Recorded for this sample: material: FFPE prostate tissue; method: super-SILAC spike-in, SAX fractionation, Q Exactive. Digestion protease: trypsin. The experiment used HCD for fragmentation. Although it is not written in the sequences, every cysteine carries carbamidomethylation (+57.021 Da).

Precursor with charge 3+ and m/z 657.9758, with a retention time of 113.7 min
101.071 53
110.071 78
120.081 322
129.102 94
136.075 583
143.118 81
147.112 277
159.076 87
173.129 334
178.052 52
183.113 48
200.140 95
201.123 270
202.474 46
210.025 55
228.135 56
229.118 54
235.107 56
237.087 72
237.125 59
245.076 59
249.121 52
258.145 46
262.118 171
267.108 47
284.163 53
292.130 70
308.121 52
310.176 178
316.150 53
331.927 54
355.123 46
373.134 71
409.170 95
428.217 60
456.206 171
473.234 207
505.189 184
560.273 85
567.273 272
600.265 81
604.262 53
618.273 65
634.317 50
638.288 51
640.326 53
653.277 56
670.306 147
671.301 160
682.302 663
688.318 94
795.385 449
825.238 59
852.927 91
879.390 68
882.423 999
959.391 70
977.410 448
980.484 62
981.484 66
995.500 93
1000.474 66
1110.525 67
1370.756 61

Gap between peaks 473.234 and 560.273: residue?
gap=87.039; residue=serine (S); residue mass=87.032

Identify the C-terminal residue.
K, lysine.

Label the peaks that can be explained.
147.112 y1 +K; 310.176 y2 +Y; 567.273 y4 +EQ; 682.302 y5 +D; 795.385 y6 +L; 882.423 y7 +S; 995.500 y8 +I; 1110.525 y9 +D; 159.076 b2 +TG; 473.234 b5 +SNI; 560.273 b6 +S; 688.318 b8 +GA; 977.410 b11 +SSD; 129.102 y1-H2O; 456.206 b5-NH3; 600.265 b7-NH3; 670.306 b8-H2O; 671.301 b8-NH3; 959.391 b11-H2O; 173.129 IS-CO internal; 183.113 IS-H2O internal; 200.140 NI-CO internal; 201.123 IS internal; 228.135 NI internal; 229.118 DI internal; 245.076 DE internal; 258.145 ISG internal; 292.130 QY internal; 316.150 SDI internal; 355.123 DEQ-H2O internal; 373.134 DEQ internal; 101.071 imm(Q); 136.075 imm(Y)

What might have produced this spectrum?
TGSNISGASSDISLDEQYK
Est. probability: 99%
Also possible: none close

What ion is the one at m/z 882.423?
It is y7 at m/z 882.423: the last 7 residues (SLDEQYK), charge 1+.

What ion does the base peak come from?
At m/z 882.423 the ion is y7, which denotes the last 7 residues (SLDEQYK), charge 1+.

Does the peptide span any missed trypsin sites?
None present.

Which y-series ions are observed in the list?
y1, y2, y4, y5, y6, y7, y8 and y9.